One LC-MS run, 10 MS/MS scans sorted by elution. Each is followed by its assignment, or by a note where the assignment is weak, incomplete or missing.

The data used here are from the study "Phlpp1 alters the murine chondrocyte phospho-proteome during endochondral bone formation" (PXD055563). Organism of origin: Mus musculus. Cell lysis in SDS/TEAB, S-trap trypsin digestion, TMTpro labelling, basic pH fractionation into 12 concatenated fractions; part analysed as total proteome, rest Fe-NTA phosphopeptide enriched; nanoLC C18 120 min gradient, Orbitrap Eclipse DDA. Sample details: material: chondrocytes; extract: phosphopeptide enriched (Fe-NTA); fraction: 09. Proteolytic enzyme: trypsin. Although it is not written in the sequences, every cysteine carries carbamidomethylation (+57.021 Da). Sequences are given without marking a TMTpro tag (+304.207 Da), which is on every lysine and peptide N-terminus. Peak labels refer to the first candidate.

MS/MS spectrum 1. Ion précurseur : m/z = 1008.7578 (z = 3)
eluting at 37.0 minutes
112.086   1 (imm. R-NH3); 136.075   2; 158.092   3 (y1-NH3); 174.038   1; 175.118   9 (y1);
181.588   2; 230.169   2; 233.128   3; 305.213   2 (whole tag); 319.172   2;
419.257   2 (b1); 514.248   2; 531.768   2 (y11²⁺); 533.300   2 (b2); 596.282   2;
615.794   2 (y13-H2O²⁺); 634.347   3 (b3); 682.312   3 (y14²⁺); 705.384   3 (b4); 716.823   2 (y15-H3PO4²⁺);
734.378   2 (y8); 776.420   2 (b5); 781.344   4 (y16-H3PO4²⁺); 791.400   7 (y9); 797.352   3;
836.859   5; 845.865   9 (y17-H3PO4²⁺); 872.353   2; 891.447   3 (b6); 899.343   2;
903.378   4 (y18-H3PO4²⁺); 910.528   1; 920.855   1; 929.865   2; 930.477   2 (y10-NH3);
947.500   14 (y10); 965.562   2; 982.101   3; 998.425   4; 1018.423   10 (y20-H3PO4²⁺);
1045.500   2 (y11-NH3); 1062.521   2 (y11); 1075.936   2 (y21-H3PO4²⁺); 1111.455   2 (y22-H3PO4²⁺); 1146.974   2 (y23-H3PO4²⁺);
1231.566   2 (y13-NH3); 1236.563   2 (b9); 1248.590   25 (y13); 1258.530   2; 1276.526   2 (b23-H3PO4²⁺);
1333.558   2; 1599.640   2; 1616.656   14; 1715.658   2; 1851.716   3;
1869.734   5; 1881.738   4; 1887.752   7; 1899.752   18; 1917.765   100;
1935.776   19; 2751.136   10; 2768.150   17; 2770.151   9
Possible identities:
1. NNTAADTEDEES[Phospho]DGEDRGGGTSGSLR (confidence 99%)
Monoisotopic mass: 3023.2550 Da
Source protein: Nipped-B-like protein (Nipbl, Q6KCD5)
Position in protein: 2655-2680

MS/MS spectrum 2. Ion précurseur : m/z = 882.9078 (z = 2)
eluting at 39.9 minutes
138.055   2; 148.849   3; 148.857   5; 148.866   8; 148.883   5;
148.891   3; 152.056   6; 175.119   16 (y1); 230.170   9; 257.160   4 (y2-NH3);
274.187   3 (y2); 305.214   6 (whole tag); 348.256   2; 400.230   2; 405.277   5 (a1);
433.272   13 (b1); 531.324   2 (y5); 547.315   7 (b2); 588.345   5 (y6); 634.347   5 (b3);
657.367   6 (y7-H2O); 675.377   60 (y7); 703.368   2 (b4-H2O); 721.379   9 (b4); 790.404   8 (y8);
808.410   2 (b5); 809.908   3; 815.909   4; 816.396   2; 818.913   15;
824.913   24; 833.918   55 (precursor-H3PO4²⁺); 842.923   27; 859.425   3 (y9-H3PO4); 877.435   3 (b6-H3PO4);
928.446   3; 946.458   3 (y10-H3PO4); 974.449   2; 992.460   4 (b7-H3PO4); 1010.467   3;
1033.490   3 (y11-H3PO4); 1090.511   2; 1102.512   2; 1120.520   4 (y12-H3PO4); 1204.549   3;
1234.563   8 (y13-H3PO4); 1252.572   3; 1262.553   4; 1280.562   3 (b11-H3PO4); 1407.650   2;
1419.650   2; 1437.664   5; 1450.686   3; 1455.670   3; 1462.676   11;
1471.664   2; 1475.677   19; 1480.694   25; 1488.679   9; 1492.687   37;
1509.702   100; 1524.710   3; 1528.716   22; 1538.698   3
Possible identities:
1. QNSSSS[Phospho]DSGGSIVR (confidence 90%)
2. QNSSSSDS[Phospho]GGSIVR (confidence 5%)
The fragments leave the site open.
Monoisotopic mass: 1763.8012 Da
Source protein: Epidermal growth factor receptor kinase substrate 8 (Eps8, Q08509)
Position in protein: 656-669

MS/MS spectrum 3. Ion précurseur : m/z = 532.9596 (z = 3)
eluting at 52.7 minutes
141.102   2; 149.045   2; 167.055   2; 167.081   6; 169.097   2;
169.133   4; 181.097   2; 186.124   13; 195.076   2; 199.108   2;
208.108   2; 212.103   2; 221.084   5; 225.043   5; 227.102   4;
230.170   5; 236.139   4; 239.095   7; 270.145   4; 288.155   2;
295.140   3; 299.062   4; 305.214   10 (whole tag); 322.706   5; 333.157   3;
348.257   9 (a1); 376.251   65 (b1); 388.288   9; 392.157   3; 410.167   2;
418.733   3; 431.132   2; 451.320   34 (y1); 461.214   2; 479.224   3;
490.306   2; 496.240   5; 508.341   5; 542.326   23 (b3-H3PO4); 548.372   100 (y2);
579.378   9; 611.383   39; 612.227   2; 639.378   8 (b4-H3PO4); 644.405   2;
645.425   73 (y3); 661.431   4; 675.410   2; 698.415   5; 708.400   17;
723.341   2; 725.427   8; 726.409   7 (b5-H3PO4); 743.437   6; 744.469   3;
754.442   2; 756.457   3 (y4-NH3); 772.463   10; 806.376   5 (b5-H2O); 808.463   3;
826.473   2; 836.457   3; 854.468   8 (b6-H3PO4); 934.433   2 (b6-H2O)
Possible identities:
1. APS[Phospho]PSQPPK (confidence 99%)
Monoisotopic mass: 1595.8570 Da
Source protein: Sister chromatid cohesion protein PDS5 homolog B (Pds5b, Q4VA53)
Position in protein: 1379-1387

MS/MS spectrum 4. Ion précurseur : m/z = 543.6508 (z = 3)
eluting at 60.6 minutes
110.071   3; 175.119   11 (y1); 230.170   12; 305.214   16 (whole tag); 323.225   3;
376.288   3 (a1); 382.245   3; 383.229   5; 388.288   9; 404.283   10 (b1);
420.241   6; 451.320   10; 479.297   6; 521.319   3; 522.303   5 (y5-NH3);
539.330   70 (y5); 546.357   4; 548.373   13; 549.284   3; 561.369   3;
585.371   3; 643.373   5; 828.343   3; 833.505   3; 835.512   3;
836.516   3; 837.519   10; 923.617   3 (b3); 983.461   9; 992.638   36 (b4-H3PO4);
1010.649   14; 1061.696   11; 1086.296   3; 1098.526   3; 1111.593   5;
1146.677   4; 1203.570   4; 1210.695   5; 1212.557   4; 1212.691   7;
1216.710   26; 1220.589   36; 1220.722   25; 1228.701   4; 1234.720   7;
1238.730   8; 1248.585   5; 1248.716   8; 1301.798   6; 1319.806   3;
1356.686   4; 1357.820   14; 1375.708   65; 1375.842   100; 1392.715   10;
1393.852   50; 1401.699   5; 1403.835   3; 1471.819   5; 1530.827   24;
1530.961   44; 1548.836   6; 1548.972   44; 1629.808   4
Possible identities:
1. VSKS[Phospho]PPLGR (confidence 98%)
Monoisotopic mass: 1627.9308 Da
Source protein: Biorientation of chromosomes in cell division protein 1-like 1 (Bod1l, E9Q6J5)
Position in protein: 2986-2994

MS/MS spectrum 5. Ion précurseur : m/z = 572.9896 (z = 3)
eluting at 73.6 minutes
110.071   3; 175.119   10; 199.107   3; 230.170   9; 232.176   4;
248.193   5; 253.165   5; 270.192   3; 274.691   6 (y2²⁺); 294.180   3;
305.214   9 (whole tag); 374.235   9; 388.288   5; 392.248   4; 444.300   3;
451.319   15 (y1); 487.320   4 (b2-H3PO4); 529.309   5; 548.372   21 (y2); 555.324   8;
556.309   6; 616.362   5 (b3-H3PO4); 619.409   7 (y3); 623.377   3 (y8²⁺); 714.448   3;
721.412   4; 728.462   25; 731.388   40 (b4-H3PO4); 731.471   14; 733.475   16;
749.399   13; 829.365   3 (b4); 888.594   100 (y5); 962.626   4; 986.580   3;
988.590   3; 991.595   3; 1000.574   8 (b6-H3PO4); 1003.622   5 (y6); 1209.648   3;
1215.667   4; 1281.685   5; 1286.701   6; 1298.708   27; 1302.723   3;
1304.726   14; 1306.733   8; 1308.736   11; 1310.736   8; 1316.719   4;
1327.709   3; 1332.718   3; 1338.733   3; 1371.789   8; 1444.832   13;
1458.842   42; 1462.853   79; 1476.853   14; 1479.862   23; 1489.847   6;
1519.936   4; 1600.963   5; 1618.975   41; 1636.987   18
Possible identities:
1. S[Phospho]LEDLRAPK (confidence 99%)
Monoisotopic mass: 1715.9468 Da

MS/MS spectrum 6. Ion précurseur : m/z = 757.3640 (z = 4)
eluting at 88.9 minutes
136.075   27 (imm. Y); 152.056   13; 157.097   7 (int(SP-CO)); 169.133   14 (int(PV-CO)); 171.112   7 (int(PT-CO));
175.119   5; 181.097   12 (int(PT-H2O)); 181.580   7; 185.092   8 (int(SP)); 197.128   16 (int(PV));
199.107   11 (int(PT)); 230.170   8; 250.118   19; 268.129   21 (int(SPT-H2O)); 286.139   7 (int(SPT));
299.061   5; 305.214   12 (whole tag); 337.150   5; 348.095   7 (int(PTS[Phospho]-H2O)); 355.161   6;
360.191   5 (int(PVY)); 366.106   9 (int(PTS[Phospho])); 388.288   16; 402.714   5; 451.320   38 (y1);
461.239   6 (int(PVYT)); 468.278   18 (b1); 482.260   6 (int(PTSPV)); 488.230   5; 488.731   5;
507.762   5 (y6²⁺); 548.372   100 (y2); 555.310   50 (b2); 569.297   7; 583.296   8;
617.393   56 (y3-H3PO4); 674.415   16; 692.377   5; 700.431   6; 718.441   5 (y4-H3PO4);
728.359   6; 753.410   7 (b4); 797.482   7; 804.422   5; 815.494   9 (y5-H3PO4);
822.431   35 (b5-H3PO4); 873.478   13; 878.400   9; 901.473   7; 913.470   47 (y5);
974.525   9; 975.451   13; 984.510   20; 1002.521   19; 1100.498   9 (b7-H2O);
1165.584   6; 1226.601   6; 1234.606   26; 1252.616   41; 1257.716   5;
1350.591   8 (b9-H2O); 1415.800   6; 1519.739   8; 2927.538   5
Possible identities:
1. YSPTS[Phospho]PTYSPTSPVYTPTS[Phospho]PK (confidence 95%)
Monoisotopic mass: 3025.4260 Da
Source protein: DNA-directed RNA polymerase II subunit RPB1 (Polr2a, P08775)
Position in protein: 1888-1908

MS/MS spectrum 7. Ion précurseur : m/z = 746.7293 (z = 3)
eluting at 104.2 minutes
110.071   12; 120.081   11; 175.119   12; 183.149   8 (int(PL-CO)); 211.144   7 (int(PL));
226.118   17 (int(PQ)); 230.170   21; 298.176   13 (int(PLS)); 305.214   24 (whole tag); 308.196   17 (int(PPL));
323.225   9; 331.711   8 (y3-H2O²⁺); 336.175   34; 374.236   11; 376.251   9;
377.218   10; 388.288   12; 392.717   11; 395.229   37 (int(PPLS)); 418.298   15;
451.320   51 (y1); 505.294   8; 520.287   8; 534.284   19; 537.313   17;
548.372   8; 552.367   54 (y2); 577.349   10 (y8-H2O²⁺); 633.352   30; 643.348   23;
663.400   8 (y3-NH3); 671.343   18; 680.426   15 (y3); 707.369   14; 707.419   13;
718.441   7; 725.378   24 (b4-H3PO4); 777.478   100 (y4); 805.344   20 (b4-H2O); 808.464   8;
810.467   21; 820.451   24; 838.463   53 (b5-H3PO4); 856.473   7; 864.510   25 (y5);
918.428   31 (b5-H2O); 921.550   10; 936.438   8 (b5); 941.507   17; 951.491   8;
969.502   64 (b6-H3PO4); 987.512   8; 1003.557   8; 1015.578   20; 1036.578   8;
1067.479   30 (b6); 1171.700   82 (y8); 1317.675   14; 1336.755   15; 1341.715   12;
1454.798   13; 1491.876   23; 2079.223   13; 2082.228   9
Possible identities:
1. S[Phospho]YTSLMPPLSPQTK (confidence 55%)
2. SYT[Phospho]SLMPPLSPQTK (confidence 40%)
The fragments leave the site open.
Source protein: Ras association (RalGDS/AF-6) and pleckstrin homology domains 1 (Raph1, F2Z3U3)
Position in protein: 602-615

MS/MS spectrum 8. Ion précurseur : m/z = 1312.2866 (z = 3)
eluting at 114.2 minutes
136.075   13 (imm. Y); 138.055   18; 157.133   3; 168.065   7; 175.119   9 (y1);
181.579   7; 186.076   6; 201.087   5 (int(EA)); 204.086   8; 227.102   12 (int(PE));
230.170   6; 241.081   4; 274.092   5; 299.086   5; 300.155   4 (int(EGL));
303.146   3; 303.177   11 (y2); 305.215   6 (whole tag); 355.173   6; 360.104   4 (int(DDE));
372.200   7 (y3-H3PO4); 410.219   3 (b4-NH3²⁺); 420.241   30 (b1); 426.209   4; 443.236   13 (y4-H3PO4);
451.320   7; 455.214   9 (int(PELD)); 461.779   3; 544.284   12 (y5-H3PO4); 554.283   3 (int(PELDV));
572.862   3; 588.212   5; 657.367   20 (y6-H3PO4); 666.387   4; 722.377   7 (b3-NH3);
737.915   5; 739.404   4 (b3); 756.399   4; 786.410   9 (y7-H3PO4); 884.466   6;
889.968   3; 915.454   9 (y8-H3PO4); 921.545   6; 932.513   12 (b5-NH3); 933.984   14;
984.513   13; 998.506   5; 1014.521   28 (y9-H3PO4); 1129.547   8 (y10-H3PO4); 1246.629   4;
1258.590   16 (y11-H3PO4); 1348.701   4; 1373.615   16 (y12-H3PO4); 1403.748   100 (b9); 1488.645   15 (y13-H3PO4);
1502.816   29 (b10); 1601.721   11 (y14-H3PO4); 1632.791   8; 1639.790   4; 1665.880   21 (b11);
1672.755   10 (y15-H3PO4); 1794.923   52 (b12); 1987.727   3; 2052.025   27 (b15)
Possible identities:
1. DYRPIPELDVYEAEGLALDDEDVEELTAS[Phospho]QR (confidence 99%)
Monoisotopic mass: 3933.8370 Da
Source protein: DNA replication licensing factor MCM2 (Mcm2, P97310)
Position in protein: 80-110

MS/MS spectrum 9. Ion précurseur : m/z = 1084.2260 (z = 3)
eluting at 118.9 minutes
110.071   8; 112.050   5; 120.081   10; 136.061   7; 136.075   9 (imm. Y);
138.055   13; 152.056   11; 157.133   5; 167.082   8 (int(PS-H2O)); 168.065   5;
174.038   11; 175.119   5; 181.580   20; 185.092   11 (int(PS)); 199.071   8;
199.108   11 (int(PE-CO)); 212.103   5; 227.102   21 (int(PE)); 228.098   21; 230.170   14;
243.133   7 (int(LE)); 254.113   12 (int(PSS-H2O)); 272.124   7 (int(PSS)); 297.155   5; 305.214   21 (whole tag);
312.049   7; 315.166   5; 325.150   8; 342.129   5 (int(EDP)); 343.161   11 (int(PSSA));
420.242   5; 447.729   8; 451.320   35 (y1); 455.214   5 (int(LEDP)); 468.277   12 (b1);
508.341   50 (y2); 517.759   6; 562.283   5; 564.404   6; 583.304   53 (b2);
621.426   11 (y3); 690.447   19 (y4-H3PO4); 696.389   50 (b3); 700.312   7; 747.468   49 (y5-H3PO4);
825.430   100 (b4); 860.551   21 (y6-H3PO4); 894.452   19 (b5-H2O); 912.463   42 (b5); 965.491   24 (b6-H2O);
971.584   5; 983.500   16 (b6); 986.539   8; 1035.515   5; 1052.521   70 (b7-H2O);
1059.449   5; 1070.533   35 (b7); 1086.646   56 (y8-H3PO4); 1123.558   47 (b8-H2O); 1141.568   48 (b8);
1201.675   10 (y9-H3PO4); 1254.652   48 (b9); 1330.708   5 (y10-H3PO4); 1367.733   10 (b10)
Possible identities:
1. YDLESASAILPSSALEDPELGS[Phospho]LGK (confidence 99%)
Monoisotopic mass: 3249.6555 Da
Source protein: Rab11 family-interacting protein 5 (Rab11fip5, Q8R361)
Position in protein: 203-227

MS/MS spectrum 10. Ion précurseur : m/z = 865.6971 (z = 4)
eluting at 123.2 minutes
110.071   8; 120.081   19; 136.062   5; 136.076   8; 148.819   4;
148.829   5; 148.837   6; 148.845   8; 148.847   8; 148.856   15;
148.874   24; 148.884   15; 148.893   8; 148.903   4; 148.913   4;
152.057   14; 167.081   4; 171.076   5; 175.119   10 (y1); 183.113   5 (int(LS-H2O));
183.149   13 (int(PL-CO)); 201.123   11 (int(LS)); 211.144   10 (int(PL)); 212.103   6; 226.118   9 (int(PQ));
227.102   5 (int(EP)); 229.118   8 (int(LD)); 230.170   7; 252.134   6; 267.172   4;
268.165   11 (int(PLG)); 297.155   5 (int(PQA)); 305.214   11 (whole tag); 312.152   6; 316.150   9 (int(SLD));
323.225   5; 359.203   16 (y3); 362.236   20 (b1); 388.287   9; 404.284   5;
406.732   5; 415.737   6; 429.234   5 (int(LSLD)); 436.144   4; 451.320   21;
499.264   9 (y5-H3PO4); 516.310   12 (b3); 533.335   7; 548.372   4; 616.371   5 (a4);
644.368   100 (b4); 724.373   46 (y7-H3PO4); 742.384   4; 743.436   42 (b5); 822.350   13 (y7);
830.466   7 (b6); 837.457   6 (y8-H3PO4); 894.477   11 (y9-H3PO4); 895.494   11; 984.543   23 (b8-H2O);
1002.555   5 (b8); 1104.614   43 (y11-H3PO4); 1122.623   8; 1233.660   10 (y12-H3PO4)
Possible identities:
1. GPGQVSTAASALSLDLQEVEPLGLPQAS[Phospho]PSR (confidence 90%)
Monoisotopic mass: 3458.7619 Da
Source protein: Enhancer of mRNA-decapping protein 4 (Edc4, Q3UJB9)
Position in protein: 700-730